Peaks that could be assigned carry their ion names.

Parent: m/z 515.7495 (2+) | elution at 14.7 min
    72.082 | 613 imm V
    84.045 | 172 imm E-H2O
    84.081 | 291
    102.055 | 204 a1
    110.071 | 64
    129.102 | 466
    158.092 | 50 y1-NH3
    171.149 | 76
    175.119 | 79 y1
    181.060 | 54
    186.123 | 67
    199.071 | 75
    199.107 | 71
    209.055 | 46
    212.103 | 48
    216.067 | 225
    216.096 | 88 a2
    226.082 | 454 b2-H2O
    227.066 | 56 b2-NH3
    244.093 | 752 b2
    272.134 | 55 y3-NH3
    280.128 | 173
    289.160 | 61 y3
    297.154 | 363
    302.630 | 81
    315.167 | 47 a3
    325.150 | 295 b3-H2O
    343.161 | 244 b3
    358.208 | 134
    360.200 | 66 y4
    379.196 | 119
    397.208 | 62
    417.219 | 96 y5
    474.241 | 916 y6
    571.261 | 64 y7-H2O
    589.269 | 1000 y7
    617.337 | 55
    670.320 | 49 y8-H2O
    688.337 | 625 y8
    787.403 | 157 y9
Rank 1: ENVVDGGAGGR
Estimated confidence: 99%
Runners-up: none found
Elemental formula: C40H67N15O17
Monoisotopic mass: 1029.4839 Da
Matched intensity: 71%
Cleavages seen: 8 of 10
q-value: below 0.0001
Protein's organism: Echinococcus multilocularis
Measured neutral mass: 1029.484 Da
Order taken from the database: E1-N2

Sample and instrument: The sample originates from Echinococcus multilocularis. Sample conditions: material: metacestode vesicle tissue; method: nanoLC C18, Q Exactive, data-dependent label-free. Digestion: trypsin. Peptide fragmentation: HCD.